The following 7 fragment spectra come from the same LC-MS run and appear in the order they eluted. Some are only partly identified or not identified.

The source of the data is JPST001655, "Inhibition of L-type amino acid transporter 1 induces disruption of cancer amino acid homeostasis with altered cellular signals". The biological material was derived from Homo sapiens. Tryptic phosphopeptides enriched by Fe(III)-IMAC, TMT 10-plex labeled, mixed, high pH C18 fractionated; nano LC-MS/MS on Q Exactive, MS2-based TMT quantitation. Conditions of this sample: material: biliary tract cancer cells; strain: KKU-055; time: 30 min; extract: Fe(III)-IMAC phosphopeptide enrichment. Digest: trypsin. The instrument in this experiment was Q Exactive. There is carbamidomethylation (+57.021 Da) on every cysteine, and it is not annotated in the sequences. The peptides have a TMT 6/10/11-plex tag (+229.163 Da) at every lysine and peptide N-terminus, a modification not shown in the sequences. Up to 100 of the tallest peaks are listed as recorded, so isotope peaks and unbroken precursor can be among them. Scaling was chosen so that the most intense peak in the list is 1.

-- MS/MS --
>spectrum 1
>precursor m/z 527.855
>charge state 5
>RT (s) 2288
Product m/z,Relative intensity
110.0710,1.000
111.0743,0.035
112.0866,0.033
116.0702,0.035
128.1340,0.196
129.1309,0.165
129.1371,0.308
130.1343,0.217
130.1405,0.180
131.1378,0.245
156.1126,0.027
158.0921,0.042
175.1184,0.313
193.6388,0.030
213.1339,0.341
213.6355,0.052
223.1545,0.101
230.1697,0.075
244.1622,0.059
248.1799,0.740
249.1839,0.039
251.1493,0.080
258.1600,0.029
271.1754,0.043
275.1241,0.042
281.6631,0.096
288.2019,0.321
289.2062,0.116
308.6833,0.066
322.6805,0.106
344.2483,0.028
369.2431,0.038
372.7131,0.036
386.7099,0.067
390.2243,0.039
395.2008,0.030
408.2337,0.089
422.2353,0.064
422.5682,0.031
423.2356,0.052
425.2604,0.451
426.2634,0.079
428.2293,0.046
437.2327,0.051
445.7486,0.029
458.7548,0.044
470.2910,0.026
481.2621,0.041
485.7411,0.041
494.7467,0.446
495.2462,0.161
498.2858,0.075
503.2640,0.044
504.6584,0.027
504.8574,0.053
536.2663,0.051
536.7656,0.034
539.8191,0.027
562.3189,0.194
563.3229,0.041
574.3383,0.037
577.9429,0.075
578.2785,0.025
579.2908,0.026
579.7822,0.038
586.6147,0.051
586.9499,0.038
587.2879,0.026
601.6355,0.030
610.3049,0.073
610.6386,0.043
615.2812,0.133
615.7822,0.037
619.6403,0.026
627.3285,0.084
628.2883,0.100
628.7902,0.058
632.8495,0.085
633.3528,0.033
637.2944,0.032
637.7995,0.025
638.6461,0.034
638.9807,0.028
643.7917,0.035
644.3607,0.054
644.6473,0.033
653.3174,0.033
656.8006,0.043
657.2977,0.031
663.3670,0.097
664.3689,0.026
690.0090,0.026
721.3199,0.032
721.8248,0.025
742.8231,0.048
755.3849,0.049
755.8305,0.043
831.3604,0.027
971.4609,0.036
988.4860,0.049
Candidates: none found

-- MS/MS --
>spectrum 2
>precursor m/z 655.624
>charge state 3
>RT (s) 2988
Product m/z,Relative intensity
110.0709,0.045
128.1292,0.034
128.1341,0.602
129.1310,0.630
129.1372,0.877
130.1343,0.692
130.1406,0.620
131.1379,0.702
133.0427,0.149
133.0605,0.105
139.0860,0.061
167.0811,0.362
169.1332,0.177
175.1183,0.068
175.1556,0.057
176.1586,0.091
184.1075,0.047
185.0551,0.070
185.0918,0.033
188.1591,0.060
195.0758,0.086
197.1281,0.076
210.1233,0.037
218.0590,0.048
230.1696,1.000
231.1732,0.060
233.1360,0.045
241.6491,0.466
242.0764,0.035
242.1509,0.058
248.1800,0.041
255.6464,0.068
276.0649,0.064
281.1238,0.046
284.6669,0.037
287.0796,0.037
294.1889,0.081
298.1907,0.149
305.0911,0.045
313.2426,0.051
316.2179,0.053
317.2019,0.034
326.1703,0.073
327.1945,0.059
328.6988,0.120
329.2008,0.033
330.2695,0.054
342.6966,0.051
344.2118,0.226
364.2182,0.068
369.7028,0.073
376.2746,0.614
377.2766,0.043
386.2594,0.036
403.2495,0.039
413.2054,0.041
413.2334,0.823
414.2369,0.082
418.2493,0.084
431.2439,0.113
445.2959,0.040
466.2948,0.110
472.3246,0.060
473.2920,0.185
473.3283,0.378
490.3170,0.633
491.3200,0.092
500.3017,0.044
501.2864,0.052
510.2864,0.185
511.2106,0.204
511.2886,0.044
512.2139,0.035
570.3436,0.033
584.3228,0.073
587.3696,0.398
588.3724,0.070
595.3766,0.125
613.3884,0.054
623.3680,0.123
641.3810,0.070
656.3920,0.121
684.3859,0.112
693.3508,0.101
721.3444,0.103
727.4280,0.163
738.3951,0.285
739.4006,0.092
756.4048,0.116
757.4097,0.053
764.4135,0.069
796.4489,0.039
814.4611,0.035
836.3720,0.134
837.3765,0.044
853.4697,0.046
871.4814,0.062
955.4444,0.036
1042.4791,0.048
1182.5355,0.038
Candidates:
- NS(ph)PLDCGSAS(ph)PNK (99%)
Molecular formula: C69[13C]8H129N19[15N]2O32P2S; Theoretical neutral mass: 1963.8518 Da; Share of listed intensity explained: 71%; Bonds covered: 8 of 12; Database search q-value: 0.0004; Stretches of unproven order: P3-L4, C6-S8, A9-S10
Fragment matches:
ion	m/z
y1	376.2746
y2	490.3170
y3	587.3696
y3++	294.1889
y5++	413.2054
b1	344.2118
b2	511.2106
b4	721.3444
b5	836.3720
y2-NH3	473.2920
y3-NH3	570.3436
y4-H3PO4++	328.6988
y5-H3PO4	727.4280
y5-H3PO4++	364.2182
y6-H3PO4	814.4611
y7-H3PO4	871.4814
b2-H3PO4	413.2334
b3-H3PO4	510.2864
b4-H3PO4	623.3680
b5-H3PO4	738.3951
b7-H3PO4	955.4444
b8-H3PO4	1042.4791
a1	316.2179
a4	693.3508
int. CG	218.0590
int. DC	276.0649
int. CGS-H2O	287.0796
int. CGS	305.0911
int. PLD	326.1703
imm C(cam)	133.0427
cleaved tag	230.1696
tag reporter	128.1292
tag reporter	128.1341
tag reporter	129.1310
tag reporter	129.1372
tag reporter	130.1343
tag reporter	130.1406
tag reporter	131.1379
cleaved tag isotope	231.1732
y4-H3PO4++ isotope	329.2008
y1 isotope	377.2766
b2-H3PO4 isotope	414.2369
y2 isotope	491.3200
b3-H3PO4 isotope	511.2886
b2 isotope	512.2139
y3 isotope	588.3724
b5-H3PO4 isotope	739.4006
b5 isotope	837.3765

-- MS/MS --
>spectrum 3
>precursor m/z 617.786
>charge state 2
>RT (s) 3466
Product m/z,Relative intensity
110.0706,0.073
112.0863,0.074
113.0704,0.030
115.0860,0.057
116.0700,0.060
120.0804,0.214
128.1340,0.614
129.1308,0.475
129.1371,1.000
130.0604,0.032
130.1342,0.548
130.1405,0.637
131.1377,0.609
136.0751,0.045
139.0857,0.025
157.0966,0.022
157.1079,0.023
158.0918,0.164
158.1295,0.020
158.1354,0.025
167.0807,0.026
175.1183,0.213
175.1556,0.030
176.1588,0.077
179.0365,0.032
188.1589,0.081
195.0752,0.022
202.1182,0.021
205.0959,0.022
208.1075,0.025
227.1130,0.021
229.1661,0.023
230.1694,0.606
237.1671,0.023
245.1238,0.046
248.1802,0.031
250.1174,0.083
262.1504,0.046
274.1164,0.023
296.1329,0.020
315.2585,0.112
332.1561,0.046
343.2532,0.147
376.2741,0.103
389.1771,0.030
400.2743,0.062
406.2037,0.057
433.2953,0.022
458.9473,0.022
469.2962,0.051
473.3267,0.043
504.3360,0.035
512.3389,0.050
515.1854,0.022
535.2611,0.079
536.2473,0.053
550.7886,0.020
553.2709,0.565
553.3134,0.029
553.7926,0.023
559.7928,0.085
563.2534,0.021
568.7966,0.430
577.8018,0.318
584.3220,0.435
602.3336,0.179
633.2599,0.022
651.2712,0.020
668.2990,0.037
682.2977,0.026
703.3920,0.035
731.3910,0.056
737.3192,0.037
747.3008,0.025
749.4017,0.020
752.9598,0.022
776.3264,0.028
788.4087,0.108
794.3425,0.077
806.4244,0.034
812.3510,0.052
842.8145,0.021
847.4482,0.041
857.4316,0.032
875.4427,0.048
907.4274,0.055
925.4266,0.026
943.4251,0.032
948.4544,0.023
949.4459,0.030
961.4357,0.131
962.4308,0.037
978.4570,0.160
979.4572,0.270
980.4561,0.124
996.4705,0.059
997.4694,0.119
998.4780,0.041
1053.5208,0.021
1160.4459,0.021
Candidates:
- LGS(ph)DFGSSR (90%)
Molecular formula: C46[13C]4H81N13[15N]O20P; Theoretical neutral mass: 1233.5594 Da; Share of listed intensity explained: 70%; Bonds covered: 7 of 8; Stretches of unproven order: G6-S7
Fragment matches:
ion	m/z
y1	175.1183
y2	262.1504
y4	406.2037
y5	553.2709
y6	668.2990
b1	343.2532
b2	400.2743
b4	682.2977
y1-H2O	157.1079
y1-NH3	158.0918
y2-NH3	245.1238
y3-NH3	332.1561
y4-NH3	389.1771
y5-H2O	535.2611
y5-NH3	536.2473
y6-NH3	651.2712
y7-H3PO4	737.3192
y8-H3PO4	794.3425
b3-H3PO4	469.2962
b4-H3PO4	584.3220
b5-H3PO4	731.3910
b6-H3PO4	788.4087
b7-H3PO4	875.4427
a1	315.2585
prec-H3PO4++	568.7966
int. FG	205.0959
imm R-NH3	112.0863
imm F	120.0804
cleaved tag	230.1694
tag reporter	128.1340
tag reporter	129.1308
tag reporter	129.1371
tag reporter	130.1342
tag reporter	130.1405
tag reporter	131.1377

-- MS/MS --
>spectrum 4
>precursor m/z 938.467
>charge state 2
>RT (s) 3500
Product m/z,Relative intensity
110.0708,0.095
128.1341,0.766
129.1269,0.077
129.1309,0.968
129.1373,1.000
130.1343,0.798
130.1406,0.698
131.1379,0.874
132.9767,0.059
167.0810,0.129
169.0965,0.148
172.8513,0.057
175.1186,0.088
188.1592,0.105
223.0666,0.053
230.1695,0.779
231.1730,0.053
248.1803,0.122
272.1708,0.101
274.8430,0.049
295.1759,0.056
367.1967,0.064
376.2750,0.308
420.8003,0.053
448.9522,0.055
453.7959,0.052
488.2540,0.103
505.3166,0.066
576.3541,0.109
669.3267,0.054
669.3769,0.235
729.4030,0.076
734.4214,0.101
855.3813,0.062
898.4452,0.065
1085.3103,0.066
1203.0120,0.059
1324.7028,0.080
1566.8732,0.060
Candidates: unknown

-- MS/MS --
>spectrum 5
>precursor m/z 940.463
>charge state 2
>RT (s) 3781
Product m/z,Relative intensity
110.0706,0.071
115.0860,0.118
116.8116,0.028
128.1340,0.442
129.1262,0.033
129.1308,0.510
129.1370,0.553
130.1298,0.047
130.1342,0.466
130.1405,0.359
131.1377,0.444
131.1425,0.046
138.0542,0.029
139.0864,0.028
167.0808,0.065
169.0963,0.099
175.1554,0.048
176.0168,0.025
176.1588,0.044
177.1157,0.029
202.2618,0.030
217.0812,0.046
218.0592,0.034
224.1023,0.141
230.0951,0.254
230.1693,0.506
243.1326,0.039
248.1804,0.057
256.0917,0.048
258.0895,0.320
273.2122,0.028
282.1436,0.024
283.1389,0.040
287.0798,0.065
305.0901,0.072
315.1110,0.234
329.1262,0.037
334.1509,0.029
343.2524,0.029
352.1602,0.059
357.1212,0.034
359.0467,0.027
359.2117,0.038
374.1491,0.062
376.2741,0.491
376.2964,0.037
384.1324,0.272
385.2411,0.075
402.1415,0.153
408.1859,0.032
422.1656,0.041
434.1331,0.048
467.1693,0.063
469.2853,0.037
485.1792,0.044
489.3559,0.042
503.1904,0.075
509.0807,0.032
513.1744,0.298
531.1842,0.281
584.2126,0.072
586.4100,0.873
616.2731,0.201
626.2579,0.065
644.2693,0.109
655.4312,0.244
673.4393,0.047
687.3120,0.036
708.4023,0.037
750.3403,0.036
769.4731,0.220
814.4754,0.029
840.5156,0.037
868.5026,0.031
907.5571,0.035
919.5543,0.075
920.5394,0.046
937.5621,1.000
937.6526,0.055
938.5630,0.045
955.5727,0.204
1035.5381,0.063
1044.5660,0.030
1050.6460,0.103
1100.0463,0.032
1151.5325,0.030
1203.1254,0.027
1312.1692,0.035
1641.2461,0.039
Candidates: unknown

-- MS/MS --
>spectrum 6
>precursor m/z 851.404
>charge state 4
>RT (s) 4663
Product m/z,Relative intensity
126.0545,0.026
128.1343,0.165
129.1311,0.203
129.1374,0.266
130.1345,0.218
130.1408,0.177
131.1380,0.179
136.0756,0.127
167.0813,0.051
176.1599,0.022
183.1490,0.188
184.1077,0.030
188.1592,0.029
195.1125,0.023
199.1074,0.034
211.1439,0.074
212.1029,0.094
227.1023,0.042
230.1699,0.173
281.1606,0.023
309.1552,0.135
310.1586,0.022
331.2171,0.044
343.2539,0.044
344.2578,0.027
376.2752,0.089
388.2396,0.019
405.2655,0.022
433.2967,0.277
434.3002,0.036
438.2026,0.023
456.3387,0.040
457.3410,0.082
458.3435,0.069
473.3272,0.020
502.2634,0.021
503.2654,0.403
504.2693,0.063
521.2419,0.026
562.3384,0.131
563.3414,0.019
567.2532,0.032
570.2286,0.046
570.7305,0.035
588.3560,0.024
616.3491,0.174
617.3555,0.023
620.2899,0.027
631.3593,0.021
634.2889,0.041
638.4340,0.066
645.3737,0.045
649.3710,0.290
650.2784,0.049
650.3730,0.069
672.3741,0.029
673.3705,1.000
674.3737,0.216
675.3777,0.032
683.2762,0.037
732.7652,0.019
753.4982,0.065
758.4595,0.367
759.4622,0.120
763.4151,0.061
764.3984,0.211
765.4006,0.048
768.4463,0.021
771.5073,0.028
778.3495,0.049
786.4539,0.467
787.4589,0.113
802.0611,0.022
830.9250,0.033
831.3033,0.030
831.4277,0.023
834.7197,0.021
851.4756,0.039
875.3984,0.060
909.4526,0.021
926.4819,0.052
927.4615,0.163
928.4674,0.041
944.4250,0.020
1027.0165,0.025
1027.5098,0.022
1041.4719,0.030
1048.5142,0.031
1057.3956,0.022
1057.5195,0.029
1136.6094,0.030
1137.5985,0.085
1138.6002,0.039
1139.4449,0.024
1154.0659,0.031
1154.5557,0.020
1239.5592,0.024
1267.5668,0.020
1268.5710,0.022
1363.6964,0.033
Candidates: no reliable match

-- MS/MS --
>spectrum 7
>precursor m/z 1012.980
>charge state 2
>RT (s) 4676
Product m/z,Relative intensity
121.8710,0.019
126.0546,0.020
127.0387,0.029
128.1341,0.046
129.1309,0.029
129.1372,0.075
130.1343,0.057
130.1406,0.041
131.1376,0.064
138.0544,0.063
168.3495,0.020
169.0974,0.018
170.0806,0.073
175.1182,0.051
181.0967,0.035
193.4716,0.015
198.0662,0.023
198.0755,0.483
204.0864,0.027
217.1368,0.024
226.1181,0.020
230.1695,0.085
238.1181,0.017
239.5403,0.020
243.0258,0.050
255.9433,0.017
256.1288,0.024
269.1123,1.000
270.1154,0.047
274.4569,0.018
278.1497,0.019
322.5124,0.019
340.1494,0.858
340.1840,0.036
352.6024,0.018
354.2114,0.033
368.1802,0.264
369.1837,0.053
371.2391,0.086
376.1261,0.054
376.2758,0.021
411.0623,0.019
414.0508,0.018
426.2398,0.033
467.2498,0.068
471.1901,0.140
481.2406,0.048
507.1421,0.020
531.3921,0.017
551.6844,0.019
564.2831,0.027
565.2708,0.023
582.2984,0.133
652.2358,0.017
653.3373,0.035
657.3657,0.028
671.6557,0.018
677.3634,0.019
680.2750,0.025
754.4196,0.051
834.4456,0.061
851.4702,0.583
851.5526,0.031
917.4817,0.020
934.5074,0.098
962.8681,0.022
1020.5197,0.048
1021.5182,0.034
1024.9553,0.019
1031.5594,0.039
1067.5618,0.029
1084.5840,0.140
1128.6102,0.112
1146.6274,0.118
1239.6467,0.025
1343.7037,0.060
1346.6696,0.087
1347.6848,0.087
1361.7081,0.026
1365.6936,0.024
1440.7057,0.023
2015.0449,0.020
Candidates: no reliable match